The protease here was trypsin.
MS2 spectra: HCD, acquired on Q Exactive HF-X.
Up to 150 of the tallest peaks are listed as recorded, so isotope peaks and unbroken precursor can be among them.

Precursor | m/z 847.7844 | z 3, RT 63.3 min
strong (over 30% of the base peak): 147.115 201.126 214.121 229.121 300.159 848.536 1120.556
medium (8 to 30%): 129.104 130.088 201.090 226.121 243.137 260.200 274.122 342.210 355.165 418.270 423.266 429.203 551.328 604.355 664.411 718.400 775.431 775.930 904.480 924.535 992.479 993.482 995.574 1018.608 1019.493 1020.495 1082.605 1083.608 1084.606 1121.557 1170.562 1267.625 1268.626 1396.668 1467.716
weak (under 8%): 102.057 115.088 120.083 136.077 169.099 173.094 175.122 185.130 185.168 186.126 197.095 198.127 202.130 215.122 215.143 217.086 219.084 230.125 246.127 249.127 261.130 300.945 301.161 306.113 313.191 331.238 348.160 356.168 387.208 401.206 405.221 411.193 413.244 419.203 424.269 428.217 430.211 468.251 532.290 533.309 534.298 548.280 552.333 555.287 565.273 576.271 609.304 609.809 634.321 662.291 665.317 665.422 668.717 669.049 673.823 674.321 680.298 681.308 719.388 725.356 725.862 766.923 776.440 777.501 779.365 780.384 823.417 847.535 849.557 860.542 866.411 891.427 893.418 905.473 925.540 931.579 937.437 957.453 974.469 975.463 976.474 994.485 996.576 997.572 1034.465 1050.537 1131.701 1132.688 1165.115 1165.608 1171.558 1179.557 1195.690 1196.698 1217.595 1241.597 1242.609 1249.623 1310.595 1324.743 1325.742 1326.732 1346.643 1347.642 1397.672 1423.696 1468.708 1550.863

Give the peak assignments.
m/z 147.115: y1
m/z 260.200: y2
m/z 423.266: y3
m/z 551.328: y4
m/z 664.411: y5
m/z 777.501: y6
m/z 924.535: y7
m/z 995.574: y8
m/z 1082.605: y9
m/z 1195.690: y10
m/z 1324.743: y11
m/z 775.431: y13++
m/z 214.121: b2
m/z 313.191: b3
m/z 428.217: b4
m/z 891.427: b8
m/z 992.479: b9
m/z 1217.595: b11
m/z 609.304: b11++
m/z 1346.643: b12
m/z 673.823: b12++
m/z 129.104: y1-H2O
m/z 130.088: y1-NH3
m/z 534.298: y4-NH3
m/z 931.579: y8-CH4SO
m/z 1018.608: y9-CH4SO
m/z 766.923: y13-NH3++
m/z 197.095: b2-NH3
m/z 411.193: b4-NH3
m/z 974.469: b9-H2O
m/z 665.317: b12-NH3++
m/z 186.126: a2
m/z 306.113: internal-SAM(ox)
m/z 355.165: internal-PQE
m/z 401.206: internal-EISA
m/z 405.221: internal-LQY
m/z 419.203: internal-ISAM(ox)
m/z 468.251: internal-PQEI
m/z 555.287: internal-PQEIS
m/z 102.057: E immonium
m/z 136.077: Y immonium
m/z 215.122: b2 isotope
m/z 356.168: internal-PQE isotope
m/z 424.269: y3 isotope
m/z 552.333: y4 isotope
m/z 609.809: b11++ isotope
m/z 674.321: b12++ isotope
m/z 775.930: y13++ isotope
m/z 925.540: y7 isotope
m/z 993.482: b9 isotope
m/z 994.485: b9 2nd isotope
m/z 996.576: y8 isotope
m/z 997.572: y8 2nd isotope
m/z 1083.608: y9 isotope
m/z 1084.606: y9 2nd isotope
m/z 1196.698: y10 isotope
m/z 1325.742: y11 isotope
m/z 1347.642: b12 isotope

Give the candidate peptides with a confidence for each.
  VNVDGKDYTPQEISAM(ox)ILQYIK - probable, 90%
Probably co-isolated: DIAEFTDWNWSALK [z=2] - b2 229.121, b3 300.159, y3 331.238, y4 418.270, b4 429.203, b5 576.271, y5 604.355, y6 718.400, y7 904.480, y9 1120.556, y10 1267.625, y11 1396.668, y12 1467.716